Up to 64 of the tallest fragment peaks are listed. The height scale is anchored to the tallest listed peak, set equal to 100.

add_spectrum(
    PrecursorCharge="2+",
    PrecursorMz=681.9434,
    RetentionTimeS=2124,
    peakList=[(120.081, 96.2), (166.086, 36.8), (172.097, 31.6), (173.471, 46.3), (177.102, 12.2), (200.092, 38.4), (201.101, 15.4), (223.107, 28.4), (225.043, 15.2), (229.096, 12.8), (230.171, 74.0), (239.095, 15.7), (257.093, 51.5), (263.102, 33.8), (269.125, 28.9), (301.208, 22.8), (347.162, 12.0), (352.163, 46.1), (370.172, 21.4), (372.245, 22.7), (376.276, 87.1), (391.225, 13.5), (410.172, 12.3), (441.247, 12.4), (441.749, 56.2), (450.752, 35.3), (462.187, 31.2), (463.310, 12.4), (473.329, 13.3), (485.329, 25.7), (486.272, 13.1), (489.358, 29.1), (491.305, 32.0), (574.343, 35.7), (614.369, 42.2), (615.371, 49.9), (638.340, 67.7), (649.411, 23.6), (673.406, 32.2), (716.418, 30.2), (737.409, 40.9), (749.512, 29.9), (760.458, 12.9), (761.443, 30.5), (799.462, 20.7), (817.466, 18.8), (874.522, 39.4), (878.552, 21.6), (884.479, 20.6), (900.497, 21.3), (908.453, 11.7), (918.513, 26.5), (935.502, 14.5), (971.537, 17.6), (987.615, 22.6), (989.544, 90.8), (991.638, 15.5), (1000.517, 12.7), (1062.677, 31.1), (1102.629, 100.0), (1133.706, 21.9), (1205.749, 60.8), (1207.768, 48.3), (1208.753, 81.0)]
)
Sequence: (tmt)-AALEFLLK(tmt)
Certainty: confident
Mods: a TMT 6/10/11-plex tag on the N-terminus and a TMT 6/10/11-plex tag on K8; Chemical formula: C60[13C]8H113N11[15N]2O15; Calculated monoisotopic mass: 1361.8688 Da; Precursor error: +2.5 ppm; Bonds covered: 7 of 7; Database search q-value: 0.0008; Observed mass: 1361.872 Da; Residues the ladder does not order: none
Peak identities:
120.081 Imm-F
376.276 y1
230.171 whole tag
614.369 b4
874.522 b6
1062.677 y7
761.443 b5
749.512 y4
489.358 y2
485.329 b3
301.208 b1
372.245 b2
987.615 b7
878.552 y5
991.638 y6

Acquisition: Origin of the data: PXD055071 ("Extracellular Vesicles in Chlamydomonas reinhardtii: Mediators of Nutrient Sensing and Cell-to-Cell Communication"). The sample material stems from Chlamydomonas reinhardtii. Sample conditions: material: extracellular vesicles from culture medium. enzyme=trypsin. Recorded with HCD fragmentation (instrument: Orbitrap Fusion).